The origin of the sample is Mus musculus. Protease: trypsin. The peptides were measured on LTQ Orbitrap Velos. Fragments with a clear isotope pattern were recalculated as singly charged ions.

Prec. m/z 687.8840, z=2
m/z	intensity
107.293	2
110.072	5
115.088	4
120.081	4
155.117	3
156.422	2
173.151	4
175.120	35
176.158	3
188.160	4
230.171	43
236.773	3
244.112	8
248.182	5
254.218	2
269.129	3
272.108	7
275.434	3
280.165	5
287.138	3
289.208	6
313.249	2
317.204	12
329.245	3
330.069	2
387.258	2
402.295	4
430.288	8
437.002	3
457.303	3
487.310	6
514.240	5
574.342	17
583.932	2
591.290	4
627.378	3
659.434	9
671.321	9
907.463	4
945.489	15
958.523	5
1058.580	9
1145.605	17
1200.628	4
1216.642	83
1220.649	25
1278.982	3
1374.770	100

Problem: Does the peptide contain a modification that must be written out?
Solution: Yes, this peptide carries a TMT 6/10/11-plex tag on the N-terminus and propionamide on C7.

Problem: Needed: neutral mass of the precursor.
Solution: That works out to 1373.753 Da: (m/z − 1.00728) × 2.

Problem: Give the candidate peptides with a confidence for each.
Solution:
1. (tmt)-SIGSLPC(pam)LER (99%)

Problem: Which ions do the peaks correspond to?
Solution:
  1374.77 parent
  230.17 whole tag
  175.12 y1
  574.34 b4
  945.49 y8
  317.20 b1
  1058.58 y9
  671.32 y5-NH3
  430.29 b2
  289.21 a1
  487.31 b3
  958.52 b7
  402.30 a2
  591.29 y4
  287.14 y2-NH3

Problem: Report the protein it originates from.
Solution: Nischarin (Nisch, Q80TM9), residues 399 to 408.

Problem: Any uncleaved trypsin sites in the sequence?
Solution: No.

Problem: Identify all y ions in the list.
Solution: y1, y4, y8 and y9.

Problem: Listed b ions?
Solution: b1, b2, b3, b4 and b7.